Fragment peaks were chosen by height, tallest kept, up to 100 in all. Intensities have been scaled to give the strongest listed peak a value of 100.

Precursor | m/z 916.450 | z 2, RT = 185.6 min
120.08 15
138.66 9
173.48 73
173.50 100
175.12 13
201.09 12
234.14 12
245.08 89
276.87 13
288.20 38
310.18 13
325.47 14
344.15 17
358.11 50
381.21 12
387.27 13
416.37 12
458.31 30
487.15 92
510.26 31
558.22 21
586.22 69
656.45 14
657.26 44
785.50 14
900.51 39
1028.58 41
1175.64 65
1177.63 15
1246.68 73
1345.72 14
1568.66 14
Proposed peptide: C[+39.9949]VDEVAFQDEVVAVLR
Posterior probability: 0.70
Observed mass: 1830.885 Da
Marked peaks: 120.08 is Imm-F | 175.12 is y1+ | 245.08 is int(DE) | 288.20 is y2+ | 344.15 is int(VDE) | 358.11 is b3+ | 387.27 is y3+ | 458.31 is y4+ | 487.15 is b4+ | 558.22 is a5+ | 586.22 is b5+ | 656.45 is y6+ | 657.26 is b6+ | 785.50 is y7+ | 900.51 is y8+ | 1028.58 is y9+ | 1175.64 is y10+ | 1246.68 is y11+

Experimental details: Sample organism: Mus musculus. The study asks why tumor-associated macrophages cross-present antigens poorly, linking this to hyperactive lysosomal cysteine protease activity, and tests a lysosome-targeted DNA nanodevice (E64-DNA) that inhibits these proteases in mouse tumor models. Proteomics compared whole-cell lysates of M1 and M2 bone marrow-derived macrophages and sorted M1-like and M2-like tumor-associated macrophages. Enzyme used for proteolysis: trypsin. Peptides were fragmented with HCD and the spectra were recorded on Orbitrap Fusion Lumos.